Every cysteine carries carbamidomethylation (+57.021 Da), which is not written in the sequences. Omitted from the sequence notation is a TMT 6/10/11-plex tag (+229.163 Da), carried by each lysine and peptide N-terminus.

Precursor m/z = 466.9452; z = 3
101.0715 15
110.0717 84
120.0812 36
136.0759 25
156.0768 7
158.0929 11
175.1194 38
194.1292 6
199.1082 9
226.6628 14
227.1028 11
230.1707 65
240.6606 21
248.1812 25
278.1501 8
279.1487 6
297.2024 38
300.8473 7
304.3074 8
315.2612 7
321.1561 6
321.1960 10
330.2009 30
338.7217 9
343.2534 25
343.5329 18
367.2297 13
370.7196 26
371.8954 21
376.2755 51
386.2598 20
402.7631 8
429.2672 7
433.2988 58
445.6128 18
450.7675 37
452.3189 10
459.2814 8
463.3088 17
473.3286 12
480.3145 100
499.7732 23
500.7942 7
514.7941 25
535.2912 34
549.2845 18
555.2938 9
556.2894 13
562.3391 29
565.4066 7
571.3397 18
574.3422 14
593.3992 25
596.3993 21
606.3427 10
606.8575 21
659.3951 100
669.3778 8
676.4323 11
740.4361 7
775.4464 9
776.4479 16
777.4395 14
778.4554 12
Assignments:
659.3951: y4
480.3145: b2
110.0717: H immonium
230.1707: intact tag
433.2988: y2
376.2755: y1
297.2024: b3++
330.2009: y4++
562.3391: y3
370.7196: b4++
593.3992: b3
343.2534: b1
240.6606: b2++
445.6128: parent-CH4SO+++
227.1028: PE internal
676.4323: b4-CH4SO
452.3189: a2
321.1960: y4-H2O++
199.1082: PE-CO internal
565.4066: a3
740.4361: b4
315.2612: a1
Ranked matches:
1) LHLM(+15.99)PEGK - 99%
Mods: oxidation on M4 | Molecular formula: C57[13C]8H109N13[15N]2O16S | Monoisotopic mass: 1397.8107 Da | Bonds covered: 7 of 7 | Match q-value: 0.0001 | Protein match: Biphenyl hydrolase like (Bphl, F7FBS0) | Residues: 264-271 | Organism: Rattus norvegicus | Order not shown by the fragments: none

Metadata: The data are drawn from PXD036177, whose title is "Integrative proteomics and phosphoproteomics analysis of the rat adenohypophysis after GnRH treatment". The sample is from Rattus norvegicus. Sample conditions: material: adenohypophysis; multiplexed conditions: negative control and GnRH (gonadorelin) treated. The proteins had been digested by trypsin. Peptides were fragmented with HCD and the spectra were recorded on Q Exactive HF.